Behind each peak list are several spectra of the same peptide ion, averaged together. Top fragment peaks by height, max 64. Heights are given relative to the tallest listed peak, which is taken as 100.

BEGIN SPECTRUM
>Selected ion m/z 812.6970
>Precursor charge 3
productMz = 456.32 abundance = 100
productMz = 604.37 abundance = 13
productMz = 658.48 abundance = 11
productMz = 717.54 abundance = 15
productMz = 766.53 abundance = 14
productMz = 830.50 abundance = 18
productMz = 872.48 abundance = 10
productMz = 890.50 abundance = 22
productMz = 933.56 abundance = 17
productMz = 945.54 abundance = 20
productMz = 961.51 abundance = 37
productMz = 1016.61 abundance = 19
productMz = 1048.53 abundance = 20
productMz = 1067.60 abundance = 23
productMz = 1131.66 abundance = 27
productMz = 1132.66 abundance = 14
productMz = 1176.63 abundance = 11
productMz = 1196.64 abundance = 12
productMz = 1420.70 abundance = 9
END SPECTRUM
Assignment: LGREDSMTASQEDADNIM[Oxidation]PSPR, probability 0.99
PTMs: oxidation on M18
Elemental formula: C96H158N30O40S2
Bond coverage: 8 of 21
Order not shown by the fragments: L1-S6, M7-T8, E12-D13, N16-R22
Ion assignments:
m/z 456.32: y4 or b4
m/z 658.48: b6
m/z 830.50: y7
m/z 872.48: b8-H2O
m/z 890.50: b8
m/z 933.56: y17^2+ or a9
m/z 945.54: y8
m/z 961.51: b9
m/z 1016.61: y9
m/z 1048.53: b10
m/z 1131.66: y10 or b21^2+
m/z 1176.63: b11
m/z 1420.70: b13

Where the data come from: The biological material was derived from Zea mays. The method of fragmentation was HCD. Fragment m/z values are accurate only to about 0.5.